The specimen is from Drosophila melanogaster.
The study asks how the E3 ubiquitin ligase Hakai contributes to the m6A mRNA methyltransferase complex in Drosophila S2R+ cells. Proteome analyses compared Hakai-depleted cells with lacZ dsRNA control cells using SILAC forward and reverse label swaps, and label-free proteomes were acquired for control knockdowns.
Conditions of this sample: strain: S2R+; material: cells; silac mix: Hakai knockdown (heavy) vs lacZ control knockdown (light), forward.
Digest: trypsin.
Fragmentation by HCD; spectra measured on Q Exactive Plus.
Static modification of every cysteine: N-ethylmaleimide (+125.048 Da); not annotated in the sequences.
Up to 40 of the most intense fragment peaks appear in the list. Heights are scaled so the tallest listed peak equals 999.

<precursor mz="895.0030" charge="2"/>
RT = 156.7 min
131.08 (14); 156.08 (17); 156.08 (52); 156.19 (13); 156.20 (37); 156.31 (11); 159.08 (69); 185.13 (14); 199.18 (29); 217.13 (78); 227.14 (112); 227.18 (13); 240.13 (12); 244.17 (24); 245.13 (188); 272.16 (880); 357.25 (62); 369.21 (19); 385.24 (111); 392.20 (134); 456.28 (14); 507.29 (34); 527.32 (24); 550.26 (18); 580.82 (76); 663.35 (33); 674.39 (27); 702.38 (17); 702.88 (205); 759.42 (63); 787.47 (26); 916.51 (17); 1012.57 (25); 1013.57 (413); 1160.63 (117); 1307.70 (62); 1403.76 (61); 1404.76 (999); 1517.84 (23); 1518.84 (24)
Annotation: {"131.08": "a2", "159.08": "b2", "185.13": "y1", "199.18": "internal-II-28", "217.13": "internal-PF-28", "227.18": "internal-II", "244.17": "a3", "245.13": "internal-PF", "272.16": "b3", "357.25": "a4", "385.24": "b4", "392.20": "internal-PFF", "456.28": "y4", "507.29": "y9^2", "527.32": "y5", "580.82": "y10^2", "674.39": "y6", "702.88": "y12^2", "759.42": "y13^2", "787.47": "y7", "916.51": "y8", "1013.57": "y9", "1160.63": "y10", "1307.70": "y11", "1404.76": "b13", "1517.84": "b14", "1518.84": "b14+i"}
First choice: SAIIPFFPELFAALSR[Label:13C(6)15N(4)], 0.99
Molecular formula: C81[13C]6H131N15[15N]4O21
Precursor mass error: +3.6 ppm
Bonds covered: 14 of 15
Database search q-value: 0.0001
Observed mass: 1787.991 Da
Residues the ladder does not order: S1-A2